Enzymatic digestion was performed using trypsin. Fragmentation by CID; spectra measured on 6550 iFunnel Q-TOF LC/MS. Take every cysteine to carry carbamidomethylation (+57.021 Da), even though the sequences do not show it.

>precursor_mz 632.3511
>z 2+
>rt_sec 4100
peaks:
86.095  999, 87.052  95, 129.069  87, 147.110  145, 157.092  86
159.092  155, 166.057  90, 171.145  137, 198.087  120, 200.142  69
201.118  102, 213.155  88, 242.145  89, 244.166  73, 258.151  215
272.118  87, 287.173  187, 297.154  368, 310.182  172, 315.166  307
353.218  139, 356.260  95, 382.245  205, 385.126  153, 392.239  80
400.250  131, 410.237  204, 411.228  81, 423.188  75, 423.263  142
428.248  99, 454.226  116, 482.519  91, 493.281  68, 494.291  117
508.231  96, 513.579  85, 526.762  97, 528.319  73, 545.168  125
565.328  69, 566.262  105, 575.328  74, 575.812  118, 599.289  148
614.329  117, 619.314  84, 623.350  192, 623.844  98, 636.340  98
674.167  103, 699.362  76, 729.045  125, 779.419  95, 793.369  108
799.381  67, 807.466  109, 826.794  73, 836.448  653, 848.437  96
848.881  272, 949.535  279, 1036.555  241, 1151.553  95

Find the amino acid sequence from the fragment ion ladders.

The precursor ion (m/z 632.3511, charge 2+) has a neutral mass of 1262.688 Da.

y ladder (C-terminus first), start = water + proton (19.018):
y1 147.110: +128.092 = K
y2 310.182: +163.072 = Y
y3 423.263: +113.081 = L/I
y4 494.291: +71.028 = A
y5 565.328: +71.037 = A
y7 779.419: +214.091 = maybe D + V; order not shown
y8 836.448: +57.029 = G
y9 949.535: +113.087 = L/I
y10 1036.555: +87.020 = S
Mass difference, last y ion to MH+: 227.14 = maybe A + R, or L/I + N, or Q + V; order not shown

The b series is read from the N-terminus and starts from a proton (1.007):
b ion 315.166: +314.159 = maybe K + W; order not shown
b ion 428.248: +113.082 = L/I
b ion 699.362: +271.114 = maybe D + R; order not shown

That gives <gap 227.14>SLG<gap 214.091>AALYK; these steps do not settle the rest. Leu and Ile weigh the same, so both are written L.

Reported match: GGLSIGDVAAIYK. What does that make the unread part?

The gap of 227.14 is GGL, calculated 227.127.
The gap of 214.091 is DV, calculated 214.095.
Its calculated mass is 1262.687 Da, and the precursor gives 1262.688.

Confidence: 0.99
Peak labels: 86.095 -> Imm-L/I, 147.110 -> y1, 200.142 -> a3, 297.154 -> b4-H2O, 310.182 -> y2, 315.166 -> b4, 410.237 -> b5-H2O, 423.263 -> y3, 428.248 -> b5, 494.291 -> y4, 565.328 -> y5, 575.328 -> y11++, 623.350 -> p-H2O++, 623.844 -> p-NH3++, 699.362 -> b8, 779.419 -> y7, 836.448 -> y8, 949.535 -> y9, 1036.555 -> y10